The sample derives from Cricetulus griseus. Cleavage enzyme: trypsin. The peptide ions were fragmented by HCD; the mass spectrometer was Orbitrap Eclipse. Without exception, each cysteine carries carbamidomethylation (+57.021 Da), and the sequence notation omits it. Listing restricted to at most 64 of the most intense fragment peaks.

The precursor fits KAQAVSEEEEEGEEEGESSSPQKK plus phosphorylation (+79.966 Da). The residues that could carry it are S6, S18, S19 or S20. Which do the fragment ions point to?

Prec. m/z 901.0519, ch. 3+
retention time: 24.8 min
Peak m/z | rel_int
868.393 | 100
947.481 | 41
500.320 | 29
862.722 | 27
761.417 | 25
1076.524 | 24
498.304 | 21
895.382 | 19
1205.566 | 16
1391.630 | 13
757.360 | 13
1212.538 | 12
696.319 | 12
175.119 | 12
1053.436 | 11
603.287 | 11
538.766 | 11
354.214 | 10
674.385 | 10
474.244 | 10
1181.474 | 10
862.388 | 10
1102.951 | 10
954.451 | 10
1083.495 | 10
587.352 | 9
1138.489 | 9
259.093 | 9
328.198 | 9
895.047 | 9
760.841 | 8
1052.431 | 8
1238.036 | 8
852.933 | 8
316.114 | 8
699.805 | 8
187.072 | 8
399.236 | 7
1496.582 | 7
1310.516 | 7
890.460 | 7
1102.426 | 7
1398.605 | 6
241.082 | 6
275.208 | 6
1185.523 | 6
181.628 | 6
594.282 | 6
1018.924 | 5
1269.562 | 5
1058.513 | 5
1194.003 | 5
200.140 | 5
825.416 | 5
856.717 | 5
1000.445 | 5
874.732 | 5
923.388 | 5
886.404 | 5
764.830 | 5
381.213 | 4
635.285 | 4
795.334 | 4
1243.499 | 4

The peptide is KAQAVS[Phospho]EEEEEGEEEGESSSPQKK, with the modification on S6. The observation of y7 at 761.417, y9 at 947.481 and y10 at 1076.524 is consistent with S6 and inconsistent with S18. The observation of y7 at 761.417, y9 at 947.481 and y10 at 1076.524 is consistent with S6 and inconsistent with S19. Placement on S6 fits y7 at 761.417, y9 at 947.481 and y10 at 1076.524; placement on S20 does not.

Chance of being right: 99%
Fragment assignments: p-98^3 at 868.393; y9 at 947.481; y4 at 500.320; y7 at 761.417; y10 at 1076.524; b5 at 498.304; p-17^3 at 895.382; y11 at 1205.566; y13 at 1391.630; b11-98 at 1212.538; y13^2 at 696.319; y19-98^2 at 1053.436; y11^2 at 603.287; y10^2 at 538.766; internal PQK at 354.214; y6 at 674.385; y9^2 at 474.244; b10 at 1181.474; b9-98 at 954.451; b10-98 at 1083.495; y5 at 587.352; y21-98^2 at 1138.489; internal EE at 259.093; b3 at 328.198; p-18^3 at 895.047; y14^2 at 760.841; b9 at 1052.431; y23-98^2 at 1238.036; internal EEG at 316.114; b13-98^2 at 699.805; internal EG at 187.072; b4 at 399.236; b13 at 1496.582; b11 at 1310.516; y8 at 890.460; y19^2 at 1102.426; b13-98 at 1398.605; internal EE-18 at 241.082; y2 at 275.208; y11-18^2 at 594.282; y18^2 at 1018.924; b12-98 at 1269.562; y10-18 at 1058.513; b2 at 200.140; b8-98 at 825.416; b8 at 923.388; y7^2 at 381.213; b12-98^2 at 635.285